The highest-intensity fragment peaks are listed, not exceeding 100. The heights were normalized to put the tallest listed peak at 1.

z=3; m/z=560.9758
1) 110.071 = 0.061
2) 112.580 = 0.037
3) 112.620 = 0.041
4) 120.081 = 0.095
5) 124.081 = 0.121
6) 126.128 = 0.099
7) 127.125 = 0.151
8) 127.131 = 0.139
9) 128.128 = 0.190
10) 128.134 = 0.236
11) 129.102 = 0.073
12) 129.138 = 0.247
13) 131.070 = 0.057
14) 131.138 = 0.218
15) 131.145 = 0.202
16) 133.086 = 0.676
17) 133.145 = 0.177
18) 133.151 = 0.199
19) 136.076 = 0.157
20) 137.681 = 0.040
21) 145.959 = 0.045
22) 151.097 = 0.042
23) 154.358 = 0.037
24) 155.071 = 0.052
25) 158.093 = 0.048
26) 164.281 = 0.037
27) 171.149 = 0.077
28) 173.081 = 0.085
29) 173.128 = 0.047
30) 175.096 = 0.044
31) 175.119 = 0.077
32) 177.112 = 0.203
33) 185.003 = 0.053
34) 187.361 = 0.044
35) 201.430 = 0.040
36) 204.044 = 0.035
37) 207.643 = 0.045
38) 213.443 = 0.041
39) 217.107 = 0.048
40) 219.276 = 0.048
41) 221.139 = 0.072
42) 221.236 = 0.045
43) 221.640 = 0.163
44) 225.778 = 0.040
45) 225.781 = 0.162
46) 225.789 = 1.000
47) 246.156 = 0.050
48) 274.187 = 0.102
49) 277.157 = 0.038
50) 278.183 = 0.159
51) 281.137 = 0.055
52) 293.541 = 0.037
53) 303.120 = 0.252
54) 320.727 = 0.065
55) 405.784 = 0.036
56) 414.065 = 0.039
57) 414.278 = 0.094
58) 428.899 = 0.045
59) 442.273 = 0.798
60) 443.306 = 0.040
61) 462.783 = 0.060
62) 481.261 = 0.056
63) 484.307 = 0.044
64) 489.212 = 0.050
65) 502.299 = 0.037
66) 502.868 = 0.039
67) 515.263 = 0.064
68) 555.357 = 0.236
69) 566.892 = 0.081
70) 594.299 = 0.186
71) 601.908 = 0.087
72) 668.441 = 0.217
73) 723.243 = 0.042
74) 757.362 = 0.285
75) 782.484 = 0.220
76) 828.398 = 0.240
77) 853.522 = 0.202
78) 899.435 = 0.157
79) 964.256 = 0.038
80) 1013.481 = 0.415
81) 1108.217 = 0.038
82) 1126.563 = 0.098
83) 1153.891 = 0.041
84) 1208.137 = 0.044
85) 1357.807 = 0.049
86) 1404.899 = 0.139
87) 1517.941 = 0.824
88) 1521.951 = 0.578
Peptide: no peptide assigned

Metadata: The origin of the sample is Mus musculus. Conditions of this sample: material: testis; genotype: wild type; time: adult; extract: immunoprecipitate. Proteins were digested with trypsin. Spectra were acquired on Q Exactive. Peaks come from MaxQuant's processed lists, in which most multiply charged fragments are given as 1+.